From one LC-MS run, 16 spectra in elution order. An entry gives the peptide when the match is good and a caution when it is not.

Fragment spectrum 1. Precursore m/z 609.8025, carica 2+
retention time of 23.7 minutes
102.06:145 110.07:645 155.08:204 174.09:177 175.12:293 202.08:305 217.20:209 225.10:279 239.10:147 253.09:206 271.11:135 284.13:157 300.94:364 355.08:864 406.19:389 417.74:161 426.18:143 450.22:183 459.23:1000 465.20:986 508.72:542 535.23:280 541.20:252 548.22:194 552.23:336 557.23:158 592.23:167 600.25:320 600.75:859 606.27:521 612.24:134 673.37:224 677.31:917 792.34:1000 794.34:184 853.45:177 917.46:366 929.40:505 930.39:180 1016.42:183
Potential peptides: {"ATEPM[Oxidation]TQAPTR": 0.90}
Monoisotopic mass: 1217.5710 Da
Mass error: +15.9 ppm
Organism: Leuconostoc gelidum
Peaks accounted for: {"imm(E)": 102.06, "b2-H2O": 155.08, "y1": 175.12, "b3-H2O": 284.13, "y8-H2O^2+": 450.22, "y8^2+": 459.23, "y6": 673.37, "y8": 917.46}

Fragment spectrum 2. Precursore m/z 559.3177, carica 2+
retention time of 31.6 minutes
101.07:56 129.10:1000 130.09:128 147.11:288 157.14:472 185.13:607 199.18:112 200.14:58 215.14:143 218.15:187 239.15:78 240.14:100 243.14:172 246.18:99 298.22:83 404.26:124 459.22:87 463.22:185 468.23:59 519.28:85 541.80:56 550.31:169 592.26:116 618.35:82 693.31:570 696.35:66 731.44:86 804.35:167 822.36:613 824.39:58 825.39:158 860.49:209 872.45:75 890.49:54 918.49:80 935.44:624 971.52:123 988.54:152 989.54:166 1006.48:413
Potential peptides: {"KASEDIVEVK": 0.90}
Monoisotopic mass: 1116.6027 Da
Mass error: +16.3 ppm
Peaks accounted for: {"y1-H2O": 129.10, "y1-NH3": 130.09, "y1": 147.11, "b2": 200.14, "y2": 246.18, "parent-H2O^2+": 550.31, "b8": 872.45, "y8": 918.49, "b9": 971.52, "y9": 989.54}
Likely interfering peptide: IAIETESNDK [z=2] - b2 185.13, b3 298.22, y4 463.22, y5 592.26, y6 693.31, y7 822.36, y8 935.44, y9 1006.48

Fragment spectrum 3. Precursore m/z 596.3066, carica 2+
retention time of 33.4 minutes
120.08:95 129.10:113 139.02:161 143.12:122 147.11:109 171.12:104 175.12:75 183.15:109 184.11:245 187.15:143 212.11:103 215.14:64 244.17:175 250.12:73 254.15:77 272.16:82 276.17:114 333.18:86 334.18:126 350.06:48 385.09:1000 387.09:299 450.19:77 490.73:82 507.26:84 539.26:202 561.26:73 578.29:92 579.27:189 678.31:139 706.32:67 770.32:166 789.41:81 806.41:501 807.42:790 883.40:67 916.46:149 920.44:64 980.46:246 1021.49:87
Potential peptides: {"AVTIEGETDTR": 0.99}
Monoisotopic mass: 1190.5779 Da
Mass error: +17.4 ppm
Peaks accounted for: {"a2": 143.12, "b2": 171.12, "y1": 175.12, "a3": 244.17, "b3-H2O": 254.15, "b3": 272.16, "y2": 276.17, "y8": 920.44, "y9": 1021.49}

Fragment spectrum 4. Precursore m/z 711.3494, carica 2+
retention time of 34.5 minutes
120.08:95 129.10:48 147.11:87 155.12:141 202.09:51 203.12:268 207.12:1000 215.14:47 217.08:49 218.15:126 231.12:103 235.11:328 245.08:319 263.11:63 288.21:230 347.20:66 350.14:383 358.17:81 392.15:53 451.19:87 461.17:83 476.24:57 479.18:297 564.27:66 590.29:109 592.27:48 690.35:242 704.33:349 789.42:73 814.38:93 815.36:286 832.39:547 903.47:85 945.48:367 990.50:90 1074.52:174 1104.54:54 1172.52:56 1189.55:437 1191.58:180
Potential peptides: {"VMSNSNVSEADIR": 0.99}
Monoisotopic mass: 1420.6616 Da
Mass error: +15.9 ppm
Organism: Leuconostoc gelidum
Peaks accounted for: {"a2": 203.12, "b2": 231.12, "y2": 288.21, "y6": 690.35, "y7": 789.42, "y8": 903.47, "y9": 990.50, "y10": 1104.54, "y11": 1191.58}
Likely interfering peptide: SFDEIQNNEEAK [z=2] - y1 147.11, y2 218.15, b2 235.11, y3 347.20, b3 350.14, y4 476.24, b4 479.18, y5 590.29, b5 592.27, y6 704.33, y7 832.39, y8 945.48, y9 1074.52, y10 1189.55

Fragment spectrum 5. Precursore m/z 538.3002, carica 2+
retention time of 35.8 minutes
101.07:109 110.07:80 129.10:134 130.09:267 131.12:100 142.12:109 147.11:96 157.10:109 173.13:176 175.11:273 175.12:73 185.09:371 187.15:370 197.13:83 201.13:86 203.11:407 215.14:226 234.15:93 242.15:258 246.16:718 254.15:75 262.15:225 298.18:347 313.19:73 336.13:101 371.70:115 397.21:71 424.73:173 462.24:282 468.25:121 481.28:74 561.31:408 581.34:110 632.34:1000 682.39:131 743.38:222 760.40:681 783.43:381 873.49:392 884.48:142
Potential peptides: {"TTLQAVTDAR": 0.99}
Monoisotopic mass: 1074.5669 Da
Mass error: +17.6 ppm
Peaks accounted for: {"imm(Q)": 101.07, "internal-VT-CO": 173.13, "a2": 175.11, "y1": 175.12, "b2-H2O": 185.09, "internal-TL-CO": 187.15, "internal-TL-H2O": 197.13, "internal-VT": 201.13, "b2": 203.11, "internal-TL": 215.14, "internal-LQ": 242.15, "y2": 246.16, "b3-H2O": 298.18, "internal-LQA": 313.19, "y7-H2O^2+": 371.70, "y4": 462.24, "y5": 561.31, "y6": 632.34, "y7-NH3": 743.38, "y7": 760.40, "y8": 873.49}

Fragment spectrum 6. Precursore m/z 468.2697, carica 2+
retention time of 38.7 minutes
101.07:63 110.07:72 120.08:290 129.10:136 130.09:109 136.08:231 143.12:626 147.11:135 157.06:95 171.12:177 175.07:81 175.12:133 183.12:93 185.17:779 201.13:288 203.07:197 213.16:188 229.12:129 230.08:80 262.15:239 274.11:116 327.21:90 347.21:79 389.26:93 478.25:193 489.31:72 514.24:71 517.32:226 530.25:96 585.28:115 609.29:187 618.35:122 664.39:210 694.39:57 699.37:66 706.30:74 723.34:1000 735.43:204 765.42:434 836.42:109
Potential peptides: {"AVFEQTLK": 0.99}
Monoisotopic mass: 934.5124 Da
Mass error: +13.3 ppm
Organism: Leuconostoc gelidum
Peaks accounted for: {"imm(Q)": 101.07, "imm(F)": 120.08, "y1-H2O": 129.10, "y1-NH3": 130.09, "a2": 143.12, "y1": 147.11, "b2": 171.12, "y4": 489.31, "y5": 618.35, "y6": 765.42}
Likely interfering peptide: SDAFQTLR [z=2] - y1 175.12, b2 203.07, b3 274.11, y3 389.26, y4 517.32, y5 664.39, y6 735.43

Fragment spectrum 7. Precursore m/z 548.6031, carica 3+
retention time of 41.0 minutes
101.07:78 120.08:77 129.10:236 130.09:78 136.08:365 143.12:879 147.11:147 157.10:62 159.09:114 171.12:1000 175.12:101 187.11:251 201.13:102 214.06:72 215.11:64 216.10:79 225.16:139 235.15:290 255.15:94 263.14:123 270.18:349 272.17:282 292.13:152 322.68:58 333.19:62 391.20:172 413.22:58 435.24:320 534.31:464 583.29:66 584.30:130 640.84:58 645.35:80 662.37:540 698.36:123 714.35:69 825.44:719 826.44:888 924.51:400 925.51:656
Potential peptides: {"TM[Oxidation]DIGGDKNLSYWK": 0.90}
Monoisotopic mass: 1642.7661 Da
Mass error: +13.0 ppm
Peaks accounted for: {"y1-H2O": 129.10, "y1-NH3": 130.09, "imm(Y)": 136.08, "y1": 147.11, "imm(W)": 159.09, "y2": 333.19, "y4": 583.29, "y10^2+": 584.30, "y11^2+": 640.84, "y12^2+": 698.36}
Likely interfering peptide: AVVYQVYPR [z=2] - b2 171.12, y1 175.12, b3 270.18, y2 272.17, y3 435.24, y4 534.31, y5 662.37, y6 825.44, y7 924.51

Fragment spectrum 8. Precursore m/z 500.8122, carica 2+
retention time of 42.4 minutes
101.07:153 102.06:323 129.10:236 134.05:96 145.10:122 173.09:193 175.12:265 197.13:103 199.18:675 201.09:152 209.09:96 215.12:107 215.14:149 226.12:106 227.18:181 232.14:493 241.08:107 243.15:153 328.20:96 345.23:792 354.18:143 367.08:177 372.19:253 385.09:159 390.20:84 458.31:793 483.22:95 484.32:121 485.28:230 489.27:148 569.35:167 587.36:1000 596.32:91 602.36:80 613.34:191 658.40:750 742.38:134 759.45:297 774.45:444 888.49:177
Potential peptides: {"LITAIVQDK": 0.90}
Monoisotopic mass: 999.5964 Da
Mass error: +13.4 ppm
Organism: Leuconostoc gelidum
Peaks accounted for: {"y1-H2O": 129.10, "a2": 199.18, "b2": 227.18, "y6-H2O^2+": 328.20, "y3-H2O": 372.19, "y3": 390.20, "y4": 489.27, "y7": 774.45}

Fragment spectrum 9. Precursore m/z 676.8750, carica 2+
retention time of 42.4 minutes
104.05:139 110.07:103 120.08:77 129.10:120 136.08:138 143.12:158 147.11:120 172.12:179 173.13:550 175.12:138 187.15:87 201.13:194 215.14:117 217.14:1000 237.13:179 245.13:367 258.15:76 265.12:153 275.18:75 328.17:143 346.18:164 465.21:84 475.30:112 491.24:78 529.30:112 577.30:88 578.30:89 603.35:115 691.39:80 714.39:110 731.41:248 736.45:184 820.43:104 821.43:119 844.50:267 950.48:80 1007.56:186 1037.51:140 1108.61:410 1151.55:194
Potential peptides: {"MITYIQQTVQK": 0.99}
Monoisotopic mass: 1351.7170 Da
Mass error: +13.6 ppm
Peaks accounted for: {"imm(M)": 104.05, "y1-H2O": 129.10, "imm(Y)": 136.08, "y1": 147.11, "internal-TV-CO": 173.13, "internal-IT-CO": 187.15, "internal-TV": 201.13, "internal-IT": 215.14, "a2": 217.14, "internal-TY-CO": 237.13, "b2": 245.13, "y2-NH3": 258.15, "internal-TY": 265.12, "y2": 275.18, "b3-H2O": 328.17, "b3": 346.18, "y4": 475.30, "b4-H2O": 491.24, "y5": 603.35, "y6-NH3": 714.39, "y6": 731.41, "y7": 844.50, "y8": 1007.56, "y9": 1108.61}

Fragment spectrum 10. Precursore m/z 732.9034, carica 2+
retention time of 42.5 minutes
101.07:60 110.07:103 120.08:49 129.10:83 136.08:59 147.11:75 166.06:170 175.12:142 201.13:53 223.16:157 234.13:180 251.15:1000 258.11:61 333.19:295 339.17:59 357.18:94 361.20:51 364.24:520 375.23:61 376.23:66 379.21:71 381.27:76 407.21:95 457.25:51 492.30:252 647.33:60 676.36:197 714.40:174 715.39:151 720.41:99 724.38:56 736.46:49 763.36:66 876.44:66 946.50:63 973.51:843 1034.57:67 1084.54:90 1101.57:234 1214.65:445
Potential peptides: {"LHLQPSEVIDGTR": 0.99}
Monoisotopic mass: 1463.7732 Da
Mass error: +13.0 ppm
Organism: Leuconostoc gelidum
Peaks accounted for: {"imm(Q)": 101.07, "imm(H)": 110.07, "y1": 175.12, "a2": 223.16, "b2": 251.15, "y3": 333.19, "b3": 364.24, "internal-HLQ": 379.21, "b4": 492.30, "y12^2+": 676.36, "parent-NH3^2+": 724.38, "y9": 973.51, "y10-NH3": 1084.54, "y10": 1101.57, "y11": 1214.65}

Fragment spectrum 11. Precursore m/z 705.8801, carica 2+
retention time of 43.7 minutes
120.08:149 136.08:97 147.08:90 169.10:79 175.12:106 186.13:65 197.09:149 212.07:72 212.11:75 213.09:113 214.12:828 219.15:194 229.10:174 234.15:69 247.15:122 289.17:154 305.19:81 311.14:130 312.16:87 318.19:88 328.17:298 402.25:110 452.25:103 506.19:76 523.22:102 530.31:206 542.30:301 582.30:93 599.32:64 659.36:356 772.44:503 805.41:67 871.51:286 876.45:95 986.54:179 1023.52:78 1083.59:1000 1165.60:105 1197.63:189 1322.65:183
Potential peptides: {"VNNPDVLEQINR": 0.99}
Monoisotopic mass: 1409.7263 Da
Mass error: +13.7 ppm
Organism: Leuconostoc gelidum
Peaks accounted for: {"y1": 175.12, "a2": 186.13, "b2-NH3": 197.09, "internal-NP": 212.11, "internal-PD": 213.09, "b2": 214.12, "internal-NN": 229.10, "y2": 289.17, "b3-NH3": 311.14, "internal-PDV": 312.16, "b3": 328.17, "y3": 402.25, "b5-NH3": 523.22, "y4": 530.31, "y9^2+": 542.30, "y10^2+": 599.32, "y5": 659.36, "y6": 772.44, "y7": 871.51, "y8": 986.54, "y9": 1083.59, "y10": 1197.63}
Likely interfering peptide: FVAAFATQDQVSK [z=2] - y2 234.15, b2 247.15, b3 318.19, y7 805.41, y8 876.45, y9 1023.52, y11 1165.60

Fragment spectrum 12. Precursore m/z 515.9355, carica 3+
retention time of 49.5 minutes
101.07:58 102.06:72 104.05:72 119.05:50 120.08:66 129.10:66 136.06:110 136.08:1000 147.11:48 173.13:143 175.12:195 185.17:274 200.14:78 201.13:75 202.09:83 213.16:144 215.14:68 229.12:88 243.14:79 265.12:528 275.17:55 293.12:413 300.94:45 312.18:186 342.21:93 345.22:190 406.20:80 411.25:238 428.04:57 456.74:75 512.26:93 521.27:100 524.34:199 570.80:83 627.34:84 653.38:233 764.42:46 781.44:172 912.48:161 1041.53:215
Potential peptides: {"YELVEMQEIVHR": 0.99}
Monoisotopic mass: 1544.7657 Da
Mass error: +12.2 ppm
Peaks accounted for: {"imm(Q)": 101.07, "imm(E)": 102.06, "imm(M)": 104.05, "imm(Y)": 136.08, "y1": 175.12, "internal-LV-CO": 185.17, "internal-VE-CO": 201.13, "internal-LV": 213.16, "internal-EL-CO": 215.14, "internal-VE": 229.12, "internal-EL": 243.14, "a2": 265.12, "b2": 293.12, "y2": 312.18, "internal-ELV": 342.21, "b3": 406.20, "y3": 411.25, "y7^2+": 456.74, "y8-H2O^2+": 512.26, "y8^2+": 521.27, "y4": 524.34, "y9^2+": 570.80, "y10^2+": 627.34, "y5": 653.38, "y6-NH3": 764.42, "y6": 781.44, "y7": 912.48, "y8": 1041.53}

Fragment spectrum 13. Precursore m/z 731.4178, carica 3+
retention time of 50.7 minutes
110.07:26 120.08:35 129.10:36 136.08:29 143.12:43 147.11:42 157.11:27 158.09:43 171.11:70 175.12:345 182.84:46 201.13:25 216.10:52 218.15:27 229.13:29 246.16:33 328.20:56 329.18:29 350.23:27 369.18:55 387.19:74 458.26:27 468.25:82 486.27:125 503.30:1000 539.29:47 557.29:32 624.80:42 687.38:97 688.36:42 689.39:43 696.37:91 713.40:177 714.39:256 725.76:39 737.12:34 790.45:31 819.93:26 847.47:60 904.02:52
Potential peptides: {"VASQLNGEGAISHANVIGLTIK": 0.60}
Peaks accounted for: {"imm(H)": 110.07, "y1-H2O": 129.10, "a2": 143.12, "y1": 147.11, "b2": 171.11, "b4-NH3": 369.18, "y16^2+": 790.45, "y17^2+": 847.47, "y18^2+": 904.02}

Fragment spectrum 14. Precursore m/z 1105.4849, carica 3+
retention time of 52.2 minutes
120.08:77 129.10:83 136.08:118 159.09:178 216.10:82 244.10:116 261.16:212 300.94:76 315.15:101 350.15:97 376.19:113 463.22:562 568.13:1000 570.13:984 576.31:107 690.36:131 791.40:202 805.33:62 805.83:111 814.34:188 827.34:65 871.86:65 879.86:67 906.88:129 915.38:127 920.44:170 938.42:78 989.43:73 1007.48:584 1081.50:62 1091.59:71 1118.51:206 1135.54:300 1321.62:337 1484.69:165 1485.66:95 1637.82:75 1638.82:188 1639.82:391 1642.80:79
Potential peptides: {"NENDNTLHGGPDSFEMAYWQSETNISDNK picked at isotope +1": 0.90}
Monoisotopic mass: 3312.3902 Da
Peaks accounted for: {"imm(F)": 120.08, "y1-H2O": 129.10, "imm(Y)": 136.08, "imm(W)": 159.09, "a2": 216.10, "b2": 244.10, "y2": 261.16, "internal-WQ": 315.15, "internal-YW": 350.15, "y3": 376.19, "y4": 463.22, "y5": 576.31, "y6": 690.36, "y7": 791.40, "b15-H2O^2+": 805.33, "b15-NH3^2+": 805.83, "b15^2+": 814.34, "b16^2+": 879.86, "b17-NH3^2+": 906.88, "b17^2+": 915.38, "y8": 920.44, "y9": 1007.48, "y10-NH3": 1118.51, "y10": 1135.54, "y11": 1321.62, "y12": 1484.69}

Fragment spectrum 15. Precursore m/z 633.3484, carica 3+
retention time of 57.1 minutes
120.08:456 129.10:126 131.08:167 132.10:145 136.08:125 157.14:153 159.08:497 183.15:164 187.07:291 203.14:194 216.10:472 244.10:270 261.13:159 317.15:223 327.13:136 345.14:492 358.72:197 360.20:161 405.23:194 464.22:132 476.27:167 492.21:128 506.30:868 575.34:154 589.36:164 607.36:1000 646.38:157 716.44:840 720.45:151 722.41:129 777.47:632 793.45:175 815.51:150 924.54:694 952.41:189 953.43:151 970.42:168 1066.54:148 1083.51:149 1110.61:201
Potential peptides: {"EKGYEFESIVPIPYVK": 0.90}
Monoisotopic mass: 1896.9873 Da
Mass error: +19.0 ppm
Organism: Leuconostoc gasicomitatum
Peaks accounted for: {"imm(F)": 120.08, "y1-H2O": 129.10, "imm(Y)": 136.08, "y6^2+": 358.72, "internal-PYV": 360.20, "y4": 506.30, "y11^2+": 646.38, "y6": 716.44, "y7": 815.51, "b8-H2O": 952.41, "b8": 970.42, "b9": 1083.51}

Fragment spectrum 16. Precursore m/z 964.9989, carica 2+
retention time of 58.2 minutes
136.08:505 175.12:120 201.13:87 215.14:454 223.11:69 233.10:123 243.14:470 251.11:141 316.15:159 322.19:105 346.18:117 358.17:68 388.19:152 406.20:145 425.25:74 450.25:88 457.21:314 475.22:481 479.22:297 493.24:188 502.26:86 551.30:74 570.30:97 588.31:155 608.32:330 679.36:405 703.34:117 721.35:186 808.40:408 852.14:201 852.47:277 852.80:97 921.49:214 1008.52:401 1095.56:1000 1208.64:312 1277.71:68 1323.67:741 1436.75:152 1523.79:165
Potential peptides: {"EIYSIDISSLEAGTQFR": 0.99}
Monoisotopic mass: 1927.9527 Da
Mass error: +15.8 ppm
Peaks accounted for: {"imm(Y)": 136.08, "y1": 175.12, "internal-SI": 201.13, "a2": 215.14, "internal-YS-CO": 223.11, "internal-YS-H2O": 233.10, "b2": 243.14, "internal-YS": 251.11, "internal-SID": 316.15, "y2": 322.19, "b3-H2O": 388.19, "b3": 406.20, "y3": 450.25, "b4-H2O": 475.22, "internal-YSID": 479.22, "b4": 493.24, "y4": 551.30, "b5-H2O": 588.31, "y5": 608.32, "y6": 679.36, "b6-H2O": 703.34, "b6": 721.35, "y7": 808.40, "y8": 921.49, "y9": 1008.52, "y10": 1095.56, "y11": 1208.64, "y12": 1323.67, "y13": 1436.75, "y14": 1523.79}

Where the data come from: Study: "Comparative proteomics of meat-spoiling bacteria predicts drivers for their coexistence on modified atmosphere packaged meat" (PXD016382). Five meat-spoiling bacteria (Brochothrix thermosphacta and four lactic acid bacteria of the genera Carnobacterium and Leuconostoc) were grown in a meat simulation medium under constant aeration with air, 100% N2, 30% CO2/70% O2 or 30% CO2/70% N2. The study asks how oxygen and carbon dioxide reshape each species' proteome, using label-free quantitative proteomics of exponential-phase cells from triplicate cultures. Experimental condition: material: bacterial cells; medium: meat simulation medium; time: exponential growth phase. Enzyme: trypsin. Mass spectrometer: Q Exactive HF-X. Fragmentation method: HCD.